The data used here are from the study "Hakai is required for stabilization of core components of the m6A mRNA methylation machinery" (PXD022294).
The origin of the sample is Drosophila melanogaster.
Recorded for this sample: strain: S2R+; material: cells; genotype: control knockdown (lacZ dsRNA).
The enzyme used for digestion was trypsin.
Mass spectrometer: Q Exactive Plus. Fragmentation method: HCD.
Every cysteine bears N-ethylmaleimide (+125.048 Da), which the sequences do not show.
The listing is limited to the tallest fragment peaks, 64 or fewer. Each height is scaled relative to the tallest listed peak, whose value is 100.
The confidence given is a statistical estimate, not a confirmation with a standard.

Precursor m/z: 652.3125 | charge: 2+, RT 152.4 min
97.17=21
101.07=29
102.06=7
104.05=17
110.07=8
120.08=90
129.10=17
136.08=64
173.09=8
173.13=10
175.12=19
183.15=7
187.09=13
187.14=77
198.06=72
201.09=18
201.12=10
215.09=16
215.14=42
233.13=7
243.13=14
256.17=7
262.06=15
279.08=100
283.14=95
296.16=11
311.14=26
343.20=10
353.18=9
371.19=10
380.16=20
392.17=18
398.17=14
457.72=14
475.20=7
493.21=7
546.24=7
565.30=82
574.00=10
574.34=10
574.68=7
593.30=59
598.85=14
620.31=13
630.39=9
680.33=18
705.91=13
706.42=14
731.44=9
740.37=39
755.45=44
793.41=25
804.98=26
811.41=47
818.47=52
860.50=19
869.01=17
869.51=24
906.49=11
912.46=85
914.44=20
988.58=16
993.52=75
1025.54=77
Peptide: MM[+15.9949]ITAFPSSFR
Match probability: 80%
Alternative assignments: M[+15.9949]MITAFPSSFR, 15%
Protein match: Tripeptidyl-peptidase 2 (TppII, Q9V6K1)
Position in protein: 1429-1439
Species: Drosophila melanogaster
Neutral mass: 1302.610 Da
Annotated peaks for the first candidate: 104.05: immonium M, 120.08: immonium F, 175.12: y1, 215.09: b2-CH4SO, 279.08: b2, 392.17: b3, 475.20: b4-H2O, 493.21: b4, 546.24: b5-H2O, 593.30: y5, 620.31: precursor-CH4SO²⁺, 740.37: y6, 811.41: y7, 912.46: y8, 1025.54: y9
Probable co-eluting peptide: FYSLLDPSYAK, 2+, precursor 652.33. Ions: 311.14: b2, 398.17: b3, 565.30: y5, 680.33: y6, 793.41: y7, 906.49: y8, 993.52: y9